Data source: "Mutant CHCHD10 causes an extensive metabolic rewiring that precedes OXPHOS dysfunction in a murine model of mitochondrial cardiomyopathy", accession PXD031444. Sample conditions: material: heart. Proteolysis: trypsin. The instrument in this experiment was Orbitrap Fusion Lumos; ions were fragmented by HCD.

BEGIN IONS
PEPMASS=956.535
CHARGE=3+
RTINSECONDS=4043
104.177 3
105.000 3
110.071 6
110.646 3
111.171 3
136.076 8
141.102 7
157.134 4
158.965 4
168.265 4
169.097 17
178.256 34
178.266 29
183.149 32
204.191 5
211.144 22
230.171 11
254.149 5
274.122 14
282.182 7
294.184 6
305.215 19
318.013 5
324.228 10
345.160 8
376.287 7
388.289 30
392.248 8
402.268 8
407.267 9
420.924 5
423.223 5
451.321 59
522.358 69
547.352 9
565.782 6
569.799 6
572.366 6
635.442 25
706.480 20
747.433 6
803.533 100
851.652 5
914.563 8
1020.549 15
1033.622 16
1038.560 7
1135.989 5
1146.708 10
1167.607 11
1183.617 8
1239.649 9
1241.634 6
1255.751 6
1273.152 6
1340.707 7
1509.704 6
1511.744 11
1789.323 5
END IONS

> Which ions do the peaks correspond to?
* 136.076 = imm(Y)
* 141.102 = PA-CO internal
* 169.097 = PA internal
* 183.149 = PI-CO internal
* 211.144 = PI internal
* 274.122 = b2
* 282.182 = PAI internal
* 305.215 = cleaved tag
* 324.228 = PIL internal
* 345.160 = b3
* 402.268 = y5^2+
* 451.321 = y1
* 522.358 = y2
* 547.352 = NK[+304.2071] internal
* 635.442 = y3
* 706.480 = y4
* 747.433 = AENK[+304.2071] internal
* 803.533 = y5
* 914.563 = y6-H2O
* 1020.549 = b6
* 1033.622 = y7
* 1146.708 = y8
* 1183.617 = b7
* 1511.744 = b11

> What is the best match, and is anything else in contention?
IC[+57.0215]AENK[+304.2071]YGVGDPILTEPAIAK[+304.2071]
Match confidence: 99%
Lower-ranked matches: none found

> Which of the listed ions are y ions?
y1, y2, y3, y4, y5, y7 and y8.

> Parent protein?
Titin (Ttn, A2ASS6), residues 21251 to 21271.